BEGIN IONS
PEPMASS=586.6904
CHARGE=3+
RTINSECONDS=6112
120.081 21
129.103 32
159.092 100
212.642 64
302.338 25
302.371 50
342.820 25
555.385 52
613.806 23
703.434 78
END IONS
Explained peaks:
703.434  y7
555.385  b5
129.103  y1-H2O
159.092  immonium W
Sequence: KTLVILGSGWGSVSLLK 60%
Observed mass: 1757.049 Da

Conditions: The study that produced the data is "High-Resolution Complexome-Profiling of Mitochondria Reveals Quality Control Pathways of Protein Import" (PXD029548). Taxonomy: Saccharomyces cerevisiae. Recorded for this sample: material: isolated mitochondria; extract: digitonin-solubilised protein complexes, blue native gel slice; fraction: gel slice 113. For digestion, trypsin was used. The peptides were measured on Orbitrap Exploris 480.